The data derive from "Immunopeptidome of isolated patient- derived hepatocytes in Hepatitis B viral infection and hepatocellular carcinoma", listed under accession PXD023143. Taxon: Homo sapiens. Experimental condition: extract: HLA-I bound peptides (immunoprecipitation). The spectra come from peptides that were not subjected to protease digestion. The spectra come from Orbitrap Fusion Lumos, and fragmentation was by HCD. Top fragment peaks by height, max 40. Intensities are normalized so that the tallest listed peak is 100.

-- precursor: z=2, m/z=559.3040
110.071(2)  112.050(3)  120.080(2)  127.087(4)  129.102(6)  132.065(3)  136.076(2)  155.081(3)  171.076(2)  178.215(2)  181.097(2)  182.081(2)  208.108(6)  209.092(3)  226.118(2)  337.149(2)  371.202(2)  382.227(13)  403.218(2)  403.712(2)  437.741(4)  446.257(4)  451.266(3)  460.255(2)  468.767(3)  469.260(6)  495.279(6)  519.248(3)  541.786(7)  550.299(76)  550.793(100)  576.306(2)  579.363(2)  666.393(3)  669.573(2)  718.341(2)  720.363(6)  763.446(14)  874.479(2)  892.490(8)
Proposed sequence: QPEPSKRLY
Match confidence: confident
PTMs: none; Calculated monoisotopic mass: 1116.5928 Da; Mass error: +0.6 ppm; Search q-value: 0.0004; Residues the ladder does not order: R7-L8
Assigned peaks: 182.081 = y(1) | 451.266 = y(3) | 579.363 = y(4) | 666.393 = y(5) | 763.446 = y(6) | 382.227 = y(6)^2+ | 892.490 = y(7) | 495.279 = y(8)^2+ | 226.118 = b(2) | 468.767 = b(8)^2+ | 874.479 = y(7)-H2O | 437.741 = y(7)-H2O^2+ | 208.108 = b(2)-H2O | 209.092 = b(2)-NH3 | 337.149 = b(3)-H2O | 403.218 = b(7)-H2O^2+ | 403.712 = b(7)-NH3^2+ | 460.255 = b(8)-NH3^2+ | 550.299 = precursor-H2O^2+ | 550.793 = precursor-NH3^2+ | 136.076 = imm(Y)